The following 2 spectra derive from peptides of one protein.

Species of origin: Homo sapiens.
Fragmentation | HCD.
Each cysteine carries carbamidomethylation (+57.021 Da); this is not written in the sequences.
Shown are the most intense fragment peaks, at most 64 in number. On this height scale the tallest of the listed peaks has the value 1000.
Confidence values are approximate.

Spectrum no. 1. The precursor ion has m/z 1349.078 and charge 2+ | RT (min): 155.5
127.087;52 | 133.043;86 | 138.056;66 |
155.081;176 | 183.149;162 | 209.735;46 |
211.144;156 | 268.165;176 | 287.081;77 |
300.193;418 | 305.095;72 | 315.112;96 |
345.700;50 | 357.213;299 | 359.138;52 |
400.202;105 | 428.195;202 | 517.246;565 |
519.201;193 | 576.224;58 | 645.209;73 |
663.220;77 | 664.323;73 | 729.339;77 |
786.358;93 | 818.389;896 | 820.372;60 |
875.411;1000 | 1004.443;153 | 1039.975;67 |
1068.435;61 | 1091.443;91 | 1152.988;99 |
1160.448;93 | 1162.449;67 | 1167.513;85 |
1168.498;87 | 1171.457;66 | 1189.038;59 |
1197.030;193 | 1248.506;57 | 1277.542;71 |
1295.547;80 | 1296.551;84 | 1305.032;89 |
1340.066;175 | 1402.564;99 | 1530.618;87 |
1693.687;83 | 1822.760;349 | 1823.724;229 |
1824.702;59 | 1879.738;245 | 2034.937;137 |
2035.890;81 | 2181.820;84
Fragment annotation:
300.193  y3
357.213  y4
517.246  y5
664.323  y6
818.389  y8
875.411  y9
1004.443  y10
1167.513  y11
1295.547  y12
2034.937  y18
1197.030  y21 2+
305.095  b3
663.220  b6
1160.448  b10
1402.564  b12
1530.618  b13
1693.687  b14
1822.760  b15
1879.738  b16
1277.542  y12-H2O
287.081  b3-H2O
645.209  b6-H2O
1162.449  b20-NH3 2+
1340.066  precursor-H2O 2+
127.087  int(GP-CO)
155.081  int(GP)
183.149  int(PL-CO)
211.144  int(PL)
268.165  int(GPL)
315.112  int(CGP)
359.138  int(CPT)
428.195  int(CGPL)
519.201  int(PGFCG)
133.043  immonium C(cam)
1296.551  y12 iso1
Peptide candidates: {"GSCPTCPEDRLEQYEGPGFCGPLA": "99%"}

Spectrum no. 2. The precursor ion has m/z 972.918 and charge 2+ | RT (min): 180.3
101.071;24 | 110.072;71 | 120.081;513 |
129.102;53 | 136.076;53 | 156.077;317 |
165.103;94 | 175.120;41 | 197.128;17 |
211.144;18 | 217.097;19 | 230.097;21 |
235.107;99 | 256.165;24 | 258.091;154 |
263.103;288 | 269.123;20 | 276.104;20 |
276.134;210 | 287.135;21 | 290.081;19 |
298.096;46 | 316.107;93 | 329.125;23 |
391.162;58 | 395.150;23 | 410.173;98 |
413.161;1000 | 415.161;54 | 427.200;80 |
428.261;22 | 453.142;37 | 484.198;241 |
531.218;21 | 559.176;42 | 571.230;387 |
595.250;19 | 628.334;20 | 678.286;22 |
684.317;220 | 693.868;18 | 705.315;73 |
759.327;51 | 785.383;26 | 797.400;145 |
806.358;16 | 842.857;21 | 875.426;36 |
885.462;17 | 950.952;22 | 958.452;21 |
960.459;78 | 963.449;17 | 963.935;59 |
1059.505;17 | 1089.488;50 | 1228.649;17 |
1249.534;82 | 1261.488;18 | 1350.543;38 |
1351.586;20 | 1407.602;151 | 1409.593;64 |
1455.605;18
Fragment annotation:
156.077  y1
316.107  y2
413.161  y3
484.198  y4
571.230  y5
684.317  y6
797.400  y7
960.459  y8
1249.534  y10
1407.602  y12
263.103  b2
410.173  b3
595.250  b5
298.096  y2-H2O
395.150  y3-H2O
759.327  y13-H2O 2+
678.286  b6-H2O
235.107  a2
230.097  int(PC-CO)
258.091  int(PC)
269.123  int(QGT-H2O)
276.134  int(FQ)
287.135  int(QGT)
290.081  int(CE)
391.162  int(N(+0.98)FQ)
453.142  int(CEY)
101.071  immonium Q
110.072  immonium H
120.081  immonium F
136.076  immonium Y
Peptide candidates: {"FN(+0.98)FQGTCEYLLSAPCH": "99%"}

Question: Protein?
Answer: IgGFc-binding protein (FCGBP, Q9Y6R7).